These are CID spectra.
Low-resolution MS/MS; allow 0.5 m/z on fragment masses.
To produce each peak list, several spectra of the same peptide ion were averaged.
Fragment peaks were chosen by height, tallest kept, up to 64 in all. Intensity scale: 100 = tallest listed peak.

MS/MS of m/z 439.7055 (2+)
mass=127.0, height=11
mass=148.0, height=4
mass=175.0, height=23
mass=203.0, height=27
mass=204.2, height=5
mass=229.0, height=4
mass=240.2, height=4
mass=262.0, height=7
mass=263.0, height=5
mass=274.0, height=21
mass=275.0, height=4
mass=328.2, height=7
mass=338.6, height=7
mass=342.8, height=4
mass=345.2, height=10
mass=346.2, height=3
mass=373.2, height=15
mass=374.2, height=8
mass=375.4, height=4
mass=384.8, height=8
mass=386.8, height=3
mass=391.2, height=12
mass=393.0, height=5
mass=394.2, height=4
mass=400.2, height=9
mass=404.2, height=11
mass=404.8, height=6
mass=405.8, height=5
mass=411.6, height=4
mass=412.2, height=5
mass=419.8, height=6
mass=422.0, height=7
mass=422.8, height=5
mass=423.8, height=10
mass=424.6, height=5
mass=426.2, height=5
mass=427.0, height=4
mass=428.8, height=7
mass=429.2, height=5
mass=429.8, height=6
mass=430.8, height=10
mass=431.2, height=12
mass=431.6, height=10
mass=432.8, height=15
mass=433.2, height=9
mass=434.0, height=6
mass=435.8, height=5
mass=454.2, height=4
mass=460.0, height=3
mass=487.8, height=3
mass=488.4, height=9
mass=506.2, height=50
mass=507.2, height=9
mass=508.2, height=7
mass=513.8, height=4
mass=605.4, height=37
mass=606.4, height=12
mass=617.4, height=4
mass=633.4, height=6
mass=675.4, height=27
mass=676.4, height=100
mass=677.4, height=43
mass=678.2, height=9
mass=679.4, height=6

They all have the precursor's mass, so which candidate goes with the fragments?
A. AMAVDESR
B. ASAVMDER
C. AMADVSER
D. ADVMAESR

The answer is A, AMAVDESR. For the b and y ions, the match counts are 13 for A, 3 for B, 9 for C and 7 for D.

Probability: 99%
Fragment ions: 391.2 (y3), 506.2 (y4), 605.4 (y5), 676.4 (y6), 404.2 (y7^2+), 203.0 (b2), 274.0 (b3), 373.2 (b4), 617.4 (b6), 175.0 (y1 or a2), 430.8 (precursor-18^2+), 507.2 (y4 isotope), 606.4 (y5 isotope), 677.4 (y6 isotope)